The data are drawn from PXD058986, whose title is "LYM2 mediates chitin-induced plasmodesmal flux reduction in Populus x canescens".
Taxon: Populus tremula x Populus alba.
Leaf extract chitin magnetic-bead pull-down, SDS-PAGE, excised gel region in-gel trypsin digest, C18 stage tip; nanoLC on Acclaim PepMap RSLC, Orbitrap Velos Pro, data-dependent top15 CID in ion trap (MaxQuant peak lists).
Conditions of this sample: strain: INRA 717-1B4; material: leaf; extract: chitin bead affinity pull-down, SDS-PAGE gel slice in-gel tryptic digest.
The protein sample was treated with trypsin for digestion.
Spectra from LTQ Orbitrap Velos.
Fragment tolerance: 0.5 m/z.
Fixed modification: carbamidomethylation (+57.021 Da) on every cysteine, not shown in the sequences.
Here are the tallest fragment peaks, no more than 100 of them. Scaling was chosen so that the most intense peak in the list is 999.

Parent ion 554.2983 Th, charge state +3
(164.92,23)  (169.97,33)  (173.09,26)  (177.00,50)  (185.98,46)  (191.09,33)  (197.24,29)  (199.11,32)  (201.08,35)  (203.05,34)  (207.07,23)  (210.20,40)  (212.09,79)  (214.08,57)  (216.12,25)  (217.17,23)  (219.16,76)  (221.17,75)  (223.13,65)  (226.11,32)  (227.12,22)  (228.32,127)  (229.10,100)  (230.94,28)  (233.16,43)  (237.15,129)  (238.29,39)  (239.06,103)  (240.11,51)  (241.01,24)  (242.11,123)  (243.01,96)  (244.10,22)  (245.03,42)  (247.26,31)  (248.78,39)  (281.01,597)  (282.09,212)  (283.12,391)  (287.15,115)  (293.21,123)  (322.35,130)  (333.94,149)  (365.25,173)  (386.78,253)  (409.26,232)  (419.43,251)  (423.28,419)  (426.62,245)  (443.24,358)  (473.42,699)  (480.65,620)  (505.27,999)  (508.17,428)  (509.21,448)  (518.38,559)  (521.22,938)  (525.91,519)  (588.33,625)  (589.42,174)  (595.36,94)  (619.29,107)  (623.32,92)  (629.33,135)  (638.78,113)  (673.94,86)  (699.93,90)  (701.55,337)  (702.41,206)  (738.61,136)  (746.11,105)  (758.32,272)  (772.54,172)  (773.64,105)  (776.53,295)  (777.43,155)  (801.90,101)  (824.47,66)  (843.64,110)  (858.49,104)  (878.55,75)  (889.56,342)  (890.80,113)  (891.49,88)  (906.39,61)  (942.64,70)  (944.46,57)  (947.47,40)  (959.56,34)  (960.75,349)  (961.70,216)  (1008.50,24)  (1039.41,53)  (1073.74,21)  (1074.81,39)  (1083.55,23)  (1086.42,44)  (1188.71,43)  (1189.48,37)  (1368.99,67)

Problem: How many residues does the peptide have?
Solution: 15 residues.

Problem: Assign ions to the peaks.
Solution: 473.42 y4+, 588.33 y5+ +D, 701.55 y6+ +I, 772.54 y7+ +A, 386.78 y7++, 443.24 y8++ +L, 746.11 y13++, 776.53 b7+, 889.56 b8+ +L, 960.75 b9+ +A, 480.65 b9++, 1073.74 b10+ +I, 1188.71 b11+ +D, 758.32 b14++ +PQT, 942.64 b9-H2O+, 589.42 y5+ isotope, 773.64 y7+ isotope, 777.43 b7+ isotope, 961.70 b9+ isotope

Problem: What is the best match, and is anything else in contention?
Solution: LGTDELFLAIDPQTK (99%)

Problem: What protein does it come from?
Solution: Translation initiation factor eIF2B subunit epsilon (POPTR_005G045200, A0A2K2ABJ9, Populus trichocarpa), residues 178 to 192; number of other genes with the same peptide: 1.

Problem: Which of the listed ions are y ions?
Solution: y4, y5, y6, y7, y8 and y13.

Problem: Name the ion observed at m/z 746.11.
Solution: The peak at m/z 746.11 is assigned to y13++, which represents the last 13 residues (TDELFLAIDPQTK), charge 2+.

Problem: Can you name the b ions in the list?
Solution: b7, b8, b9, b10, b11 and b14.